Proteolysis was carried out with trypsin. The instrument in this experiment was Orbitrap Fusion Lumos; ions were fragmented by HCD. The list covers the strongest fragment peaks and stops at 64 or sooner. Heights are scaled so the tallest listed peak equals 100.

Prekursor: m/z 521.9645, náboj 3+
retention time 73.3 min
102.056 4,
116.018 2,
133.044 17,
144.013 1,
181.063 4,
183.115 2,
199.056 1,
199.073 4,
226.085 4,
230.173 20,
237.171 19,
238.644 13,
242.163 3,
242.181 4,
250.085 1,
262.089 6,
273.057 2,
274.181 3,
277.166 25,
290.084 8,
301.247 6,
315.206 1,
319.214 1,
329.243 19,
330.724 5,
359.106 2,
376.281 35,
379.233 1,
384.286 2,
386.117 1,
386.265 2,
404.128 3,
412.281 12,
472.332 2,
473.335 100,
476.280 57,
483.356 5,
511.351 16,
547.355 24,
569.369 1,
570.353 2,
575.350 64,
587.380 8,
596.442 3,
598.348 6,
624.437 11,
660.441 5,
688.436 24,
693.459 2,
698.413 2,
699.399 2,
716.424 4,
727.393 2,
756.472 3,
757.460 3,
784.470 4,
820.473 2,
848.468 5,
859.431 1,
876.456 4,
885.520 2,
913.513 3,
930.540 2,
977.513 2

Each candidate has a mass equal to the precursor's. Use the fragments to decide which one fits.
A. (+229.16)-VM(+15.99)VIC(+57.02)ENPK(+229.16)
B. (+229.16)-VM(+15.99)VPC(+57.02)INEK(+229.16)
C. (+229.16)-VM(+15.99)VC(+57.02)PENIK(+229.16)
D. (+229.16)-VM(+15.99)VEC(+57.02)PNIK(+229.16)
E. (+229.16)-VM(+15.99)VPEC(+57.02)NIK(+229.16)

Choose A, (+229.16)-VM(+15.99)VIC(+57.02)ENPK(+229.16). Compare the matched b and y ions: 12 for A, 4 for B, 4 for C, 4 for D and 4 for E.

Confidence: 99%
Peaks accounted for: 376.28 is y1; 473.34 is y2; 237.17 is y2(2+); 587.38 is y3; 716.42 is y4; 876.46 is y5; 329.24 is b1; 476.28 is b2; 575.35 is b3; 688.44 is b4; 848.47 is b5; 977.51 is b6; 569.37 is y3-18; 570.35 is y3-17; 698.41 is y4-18; 699.40 is y4-17; 859.43 is y5-17; 412.28 is b2-64; 511.35 is b3-64; 624.44 is b4-64; 784.47 is b5-64; 913.51 is b6-64; 301.25 is a1; 547.36 is a3; 660.44 is a4; 820.47 is a5; 262.09 is internal C(+57.02)E-28; 290.08 is internal C(+57.02)E; 386.12 is internal C(+57.02)EN-18; 404.13 is internal C(+57.02)EN; 102.06 is immonium E; 133.04 is immonium C(cam); 230.17 is cleaved tag